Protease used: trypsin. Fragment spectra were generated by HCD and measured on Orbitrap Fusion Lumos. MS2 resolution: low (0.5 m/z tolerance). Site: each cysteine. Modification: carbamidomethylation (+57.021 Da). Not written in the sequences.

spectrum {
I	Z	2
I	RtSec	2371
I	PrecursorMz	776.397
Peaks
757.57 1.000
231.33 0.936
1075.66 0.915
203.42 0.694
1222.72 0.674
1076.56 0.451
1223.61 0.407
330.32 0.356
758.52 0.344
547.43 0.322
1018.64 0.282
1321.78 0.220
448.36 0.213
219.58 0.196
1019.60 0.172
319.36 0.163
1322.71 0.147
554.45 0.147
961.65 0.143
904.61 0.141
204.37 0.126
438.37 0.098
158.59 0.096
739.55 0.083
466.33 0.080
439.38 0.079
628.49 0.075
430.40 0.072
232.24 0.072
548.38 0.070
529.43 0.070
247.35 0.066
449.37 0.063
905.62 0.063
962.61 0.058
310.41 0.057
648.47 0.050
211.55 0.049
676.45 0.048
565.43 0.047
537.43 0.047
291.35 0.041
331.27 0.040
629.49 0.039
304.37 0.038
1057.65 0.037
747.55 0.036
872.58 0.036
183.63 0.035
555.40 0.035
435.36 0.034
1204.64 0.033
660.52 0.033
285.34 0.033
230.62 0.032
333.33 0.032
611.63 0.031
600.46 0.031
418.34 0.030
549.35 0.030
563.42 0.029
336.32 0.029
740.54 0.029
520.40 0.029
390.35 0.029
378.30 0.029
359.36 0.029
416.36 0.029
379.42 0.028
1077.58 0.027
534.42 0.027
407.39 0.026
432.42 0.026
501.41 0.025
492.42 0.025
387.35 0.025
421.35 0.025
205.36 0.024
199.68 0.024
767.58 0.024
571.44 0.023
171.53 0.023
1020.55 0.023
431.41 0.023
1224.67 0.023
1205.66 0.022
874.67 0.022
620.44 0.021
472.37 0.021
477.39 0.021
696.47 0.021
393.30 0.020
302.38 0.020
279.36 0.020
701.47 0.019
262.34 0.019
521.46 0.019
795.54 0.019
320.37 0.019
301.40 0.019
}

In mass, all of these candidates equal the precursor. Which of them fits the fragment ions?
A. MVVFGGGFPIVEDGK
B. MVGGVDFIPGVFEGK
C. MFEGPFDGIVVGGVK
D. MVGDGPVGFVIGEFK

A, namely MVVFGGGFPIVEDGK. Matching the b and y ions to the spectrum gives 20 for A, 5 for B, 2 for C and 3 for D.

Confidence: high, 99%
Labelled peaks:
* 203.42 = a2
* 231.33 = b2
* 319.36 = y3
* 330.32 = b3
* 430.40 = y4-H2O
* 431.41 = y4-H2O iso1
* 448.36 = y4
* 477.39 = b4
* 534.42 = b5
* 547.43 = y5
* 548.38 = y5 iso1
* 563.42 = a6
* 620.44 = a7
* 648.47 = b7
* 660.52 = y6
* 739.55 = y7-H2O
* 757.57 = y7
* 758.52 = y7 iso1
* 795.54 = b8
* 904.61 = y8
* 905.62 = y8 iso1
* 961.65 = y9
* 962.61 = y9 iso1
* 1018.64 = y10
* 1019.60 = y10 iso1
* 1057.65 = y11-H2O
* 1075.66 = y11
* 1076.56 = y11 iso1
* 1204.64 = y12-H2O
* 1222.72 = y12
* 1223.61 = y12 iso1
* 1321.78 = y13
* 1322.71 = y13 iso1